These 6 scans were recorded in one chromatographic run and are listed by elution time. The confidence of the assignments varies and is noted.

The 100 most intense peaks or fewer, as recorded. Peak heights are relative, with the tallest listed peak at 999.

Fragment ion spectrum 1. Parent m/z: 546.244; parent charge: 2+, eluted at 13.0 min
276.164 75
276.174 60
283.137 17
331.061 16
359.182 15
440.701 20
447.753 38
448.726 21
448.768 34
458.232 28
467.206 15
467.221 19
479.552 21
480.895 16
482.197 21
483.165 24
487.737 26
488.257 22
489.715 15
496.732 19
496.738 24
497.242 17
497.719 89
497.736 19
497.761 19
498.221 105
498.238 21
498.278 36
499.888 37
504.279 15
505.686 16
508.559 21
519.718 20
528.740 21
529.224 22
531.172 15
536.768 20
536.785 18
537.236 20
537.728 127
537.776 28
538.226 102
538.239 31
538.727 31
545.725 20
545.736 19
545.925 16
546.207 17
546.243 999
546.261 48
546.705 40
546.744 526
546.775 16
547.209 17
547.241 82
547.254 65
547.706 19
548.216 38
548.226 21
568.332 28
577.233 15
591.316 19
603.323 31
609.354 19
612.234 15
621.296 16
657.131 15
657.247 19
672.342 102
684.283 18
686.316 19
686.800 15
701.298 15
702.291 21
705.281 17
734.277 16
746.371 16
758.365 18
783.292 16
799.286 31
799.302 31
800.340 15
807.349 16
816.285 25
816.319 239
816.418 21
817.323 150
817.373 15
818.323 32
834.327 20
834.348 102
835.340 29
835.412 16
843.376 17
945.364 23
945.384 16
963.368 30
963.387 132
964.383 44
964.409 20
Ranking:
#1 KEY(ph)SLDTR - 99%
Modifications: phosphorylation on Y3; From protein: Superkiller complex protein 8 (SKIC8, Q9GZS3); Measured neutral mass: 1090.473 Da
Peak annotations: 546.243 [prec^2+], 546.744 [prec^2+ M+1], 816.319 [b6], 817.323 [b6 M+1], 963.387 [y7], 537.728 [prec-17^2+], 538.226 [prec-17^2+ M+1], 834.348 [y6], 547.241 [prec^2+ M+2], 276.164 [y2], 964.383 [y7 M+1], 818.323 [b6 M+2], 799.286 [b6-17], 538.727 [prec-17^2+ M+2], 483.165 [b3-18], 945.364 [y7-18], 482.197 [y7^2+], 537.236 [prec-18^2+], 591.316 [y5], 701.298 [b5], 504.279 [y4]

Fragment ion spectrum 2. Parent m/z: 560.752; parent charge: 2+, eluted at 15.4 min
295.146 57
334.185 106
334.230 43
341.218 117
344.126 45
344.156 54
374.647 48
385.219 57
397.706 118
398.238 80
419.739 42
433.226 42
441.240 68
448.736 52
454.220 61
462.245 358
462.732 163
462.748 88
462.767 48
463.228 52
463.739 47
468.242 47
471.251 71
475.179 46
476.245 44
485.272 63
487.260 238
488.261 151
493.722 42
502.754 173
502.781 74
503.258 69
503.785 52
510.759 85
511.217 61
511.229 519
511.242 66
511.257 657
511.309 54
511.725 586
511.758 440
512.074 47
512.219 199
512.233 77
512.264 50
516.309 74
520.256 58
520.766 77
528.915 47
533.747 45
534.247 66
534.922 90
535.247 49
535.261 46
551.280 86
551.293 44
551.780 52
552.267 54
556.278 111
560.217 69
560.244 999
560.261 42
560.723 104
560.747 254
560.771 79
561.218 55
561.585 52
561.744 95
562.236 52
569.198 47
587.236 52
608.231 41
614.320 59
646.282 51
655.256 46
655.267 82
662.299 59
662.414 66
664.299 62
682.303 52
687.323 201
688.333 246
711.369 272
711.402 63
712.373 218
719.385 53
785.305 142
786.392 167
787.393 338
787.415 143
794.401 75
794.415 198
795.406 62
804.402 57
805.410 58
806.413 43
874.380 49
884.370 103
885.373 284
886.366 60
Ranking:
#1 EVT(ph)PESGPPK - 90%
Modifications: phosphorylation on T3; From protein: 28S rRNA (cytosine(4447)-C(5))-methyltransferase (NOP2, P46087); Measured neutral mass: 1119.489 Da
Peak annotations: 711.369 [y7], 560.747 [prec^2+], 712.373 [y7 M+1], 397.706 [y8-98^2+], 341.218 [y3], 398.238 [y4], 794.401 [y8-98], 485.272 [y5], 795.406 [y8-98 M+1], 614.320 [y6], 682.303 [b7-98], 874.380 [y8-18], 468.242 [y5-17]

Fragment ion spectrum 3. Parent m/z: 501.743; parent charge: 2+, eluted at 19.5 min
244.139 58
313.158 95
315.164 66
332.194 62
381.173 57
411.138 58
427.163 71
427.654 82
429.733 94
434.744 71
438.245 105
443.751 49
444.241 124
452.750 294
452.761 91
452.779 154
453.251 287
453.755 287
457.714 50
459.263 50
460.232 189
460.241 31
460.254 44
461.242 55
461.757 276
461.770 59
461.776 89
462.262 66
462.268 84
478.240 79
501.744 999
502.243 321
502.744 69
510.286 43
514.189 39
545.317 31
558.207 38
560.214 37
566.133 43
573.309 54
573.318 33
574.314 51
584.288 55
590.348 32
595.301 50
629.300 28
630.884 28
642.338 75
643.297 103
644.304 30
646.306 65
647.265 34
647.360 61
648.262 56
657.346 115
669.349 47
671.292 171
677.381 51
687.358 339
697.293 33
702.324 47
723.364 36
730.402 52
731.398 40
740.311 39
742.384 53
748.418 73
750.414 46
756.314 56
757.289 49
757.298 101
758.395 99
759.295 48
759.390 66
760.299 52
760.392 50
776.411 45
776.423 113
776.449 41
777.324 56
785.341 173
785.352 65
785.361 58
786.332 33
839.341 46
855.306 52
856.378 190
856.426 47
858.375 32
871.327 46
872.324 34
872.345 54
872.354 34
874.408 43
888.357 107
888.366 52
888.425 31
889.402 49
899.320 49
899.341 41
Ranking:
#1 RSS(ph)FLNAK - 65%
#2 RS(ph)SFLNAK - 35%
Localization is not certain.
From protein: Rap guanine nucleotide exchange factor 2 (RAPGEF2, Q9Y4G8); Measured neutral mass: 1001.471 Da
Peak annotations, taking the likeliest candidate: 501.744 [prec^2+], 687.358 [b6-98], 502.243 [prec^2+ M+1], 452.750 [prec-98^2+], 453.251 [prec-98^2+ M+1], 453.755 [prec-98^2+ M+2], 856.378 [b7], 460.232 [b4-98], 785.341 [b6], 671.292 [b5], 643.297 [a5], 758.395 [b7-98], 313.158 [b3-98], 502.744 [prec^2+ M+2], 315.164 [y3-17], 332.194 [y3], 411.138 [b3], 244.139 [b2], 839.341 [b7-17], 558.207 [b4], 573.318 [b5-98], 644.304 [a5 M+1]

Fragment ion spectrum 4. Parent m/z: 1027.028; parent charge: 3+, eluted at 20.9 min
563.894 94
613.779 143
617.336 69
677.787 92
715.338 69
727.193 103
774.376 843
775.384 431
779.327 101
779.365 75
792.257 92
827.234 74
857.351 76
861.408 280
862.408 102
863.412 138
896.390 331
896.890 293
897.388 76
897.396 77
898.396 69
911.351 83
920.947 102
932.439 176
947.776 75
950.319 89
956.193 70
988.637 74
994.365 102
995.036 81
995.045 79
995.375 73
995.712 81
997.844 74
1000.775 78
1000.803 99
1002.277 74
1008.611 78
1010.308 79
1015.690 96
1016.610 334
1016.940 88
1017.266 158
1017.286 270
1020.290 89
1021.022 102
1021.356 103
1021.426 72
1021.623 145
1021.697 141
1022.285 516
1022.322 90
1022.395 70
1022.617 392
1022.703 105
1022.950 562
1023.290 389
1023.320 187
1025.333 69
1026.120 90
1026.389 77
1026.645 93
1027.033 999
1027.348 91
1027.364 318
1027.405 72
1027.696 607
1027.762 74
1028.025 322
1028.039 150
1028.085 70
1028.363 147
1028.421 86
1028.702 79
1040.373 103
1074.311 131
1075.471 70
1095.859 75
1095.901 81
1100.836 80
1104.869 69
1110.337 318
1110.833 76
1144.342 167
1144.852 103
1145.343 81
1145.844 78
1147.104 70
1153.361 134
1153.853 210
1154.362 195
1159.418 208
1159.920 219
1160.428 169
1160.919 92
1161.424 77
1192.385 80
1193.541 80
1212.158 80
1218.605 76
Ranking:
#1 HDY(ph)DDSS(ph)EEQSAEDSYEASPGSETQR - 55%
#2 HDYDDS(ph)S(ph)EEQSAEDSYEASPGSETQR - 10%
#3 HDY(ph)DDSSEEQS(ph)AEDSYEASPGSETQR - 10%
#4 HDY(ph)DDS(ph)SEEQSAEDSYEASPGSETQR - 5%
Localization is not certain.
Measured neutral mass: 3078.062 Da
Peak annotations, taking the likeliest candidate: 774.376 [y7], 775.384 [y7 M+1], 861.408 [y8], 1153.853 [b19^2+ M+1], 1154.362 [b19^2+ M+2], 932.439 [y9], 1144.342 [b19-18^2+], 1021.697 [prec-18^3+ M+2], 1153.361 [b19^2+], 1074.311 [b17^2+], 1021.356 [prec-18^3+ M+1], 1144.852 [b19-18^2+ M+1], 727.193 [b11^2+], 862.408 [y8 M+1], 994.365 [prec-98^3+], 1021.022 [prec-18^3+], 1100.836 [b18-18^2+], 1000.775 [b16-18^2+], 857.351 [y16^2+], 827.234 [b13^2+], 1025.333 [b17-98^2+]

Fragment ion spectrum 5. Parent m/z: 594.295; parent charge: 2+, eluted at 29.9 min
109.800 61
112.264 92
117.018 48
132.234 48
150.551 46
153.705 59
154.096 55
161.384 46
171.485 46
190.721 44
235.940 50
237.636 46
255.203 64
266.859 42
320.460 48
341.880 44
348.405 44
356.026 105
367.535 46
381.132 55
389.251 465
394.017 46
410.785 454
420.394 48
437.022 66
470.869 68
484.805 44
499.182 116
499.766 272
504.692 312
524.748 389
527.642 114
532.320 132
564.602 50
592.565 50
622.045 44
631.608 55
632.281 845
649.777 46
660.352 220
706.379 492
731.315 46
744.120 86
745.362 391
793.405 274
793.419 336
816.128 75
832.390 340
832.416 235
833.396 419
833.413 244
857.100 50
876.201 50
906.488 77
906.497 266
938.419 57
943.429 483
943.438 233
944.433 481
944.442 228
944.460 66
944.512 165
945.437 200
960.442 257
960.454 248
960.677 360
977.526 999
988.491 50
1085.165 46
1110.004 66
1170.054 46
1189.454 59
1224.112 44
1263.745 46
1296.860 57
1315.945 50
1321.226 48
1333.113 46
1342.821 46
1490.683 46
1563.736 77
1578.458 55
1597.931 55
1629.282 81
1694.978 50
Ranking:
#1 NIQSIY(ph)TIR - 99%
Modifications: phosphorylation on Y6; From protein: Focadhesin (FOCAD, Q5VW36); Measured neutral mass: 1186.575 Da
Peak annotations: 632.281 [y4], 943.429 [y7-17], 944.433 [y7-17 M+1], 389.251 [y3], 745.362 [y5], 832.390 [y6], 960.454 [y7]

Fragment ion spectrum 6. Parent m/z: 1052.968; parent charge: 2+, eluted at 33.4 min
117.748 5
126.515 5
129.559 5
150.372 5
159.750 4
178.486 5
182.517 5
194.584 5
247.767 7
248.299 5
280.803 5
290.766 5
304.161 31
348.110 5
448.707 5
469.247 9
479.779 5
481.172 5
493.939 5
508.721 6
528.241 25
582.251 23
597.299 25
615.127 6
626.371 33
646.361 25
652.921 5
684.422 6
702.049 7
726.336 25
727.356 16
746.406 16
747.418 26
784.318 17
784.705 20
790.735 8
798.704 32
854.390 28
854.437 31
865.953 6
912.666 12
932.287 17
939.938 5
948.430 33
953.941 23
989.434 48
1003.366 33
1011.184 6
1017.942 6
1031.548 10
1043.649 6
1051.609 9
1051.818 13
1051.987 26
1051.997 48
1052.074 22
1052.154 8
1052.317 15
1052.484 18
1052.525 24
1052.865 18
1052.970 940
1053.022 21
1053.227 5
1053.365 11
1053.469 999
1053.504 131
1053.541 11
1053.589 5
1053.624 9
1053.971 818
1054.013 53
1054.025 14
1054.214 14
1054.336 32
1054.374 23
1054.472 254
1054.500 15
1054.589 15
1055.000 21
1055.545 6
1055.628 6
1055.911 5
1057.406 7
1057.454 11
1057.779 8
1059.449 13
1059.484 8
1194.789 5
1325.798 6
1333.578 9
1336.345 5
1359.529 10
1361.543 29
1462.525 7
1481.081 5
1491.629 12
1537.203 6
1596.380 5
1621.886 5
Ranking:
#1 APQATQEQDFY(ph)TVELER - 90%
Modifications: phosphorylation on Y11; From protein: Membrane-associated guanylate kinase, WW and PDZ domain-containing protein 1 (MAGI1, Q96QZ7); Measured neutral mass: 2103.921 Da
Peak annotations: 1052.970 [prec^2+], 989.434 [y7], 304.161 [y2], 854.390 [b8], 597.299 [b6], 726.336 [b7], 746.406 [y6], 1359.529 [b11], 469.247 [b5]

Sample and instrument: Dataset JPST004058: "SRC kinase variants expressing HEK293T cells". In terms of species, the sample is from Homo sapiens. Sample details: strain: HEK293T; material: cell lysate; extract: TiO2 phosphopeptide enrichment. Proteolysis was carried out with trypsin.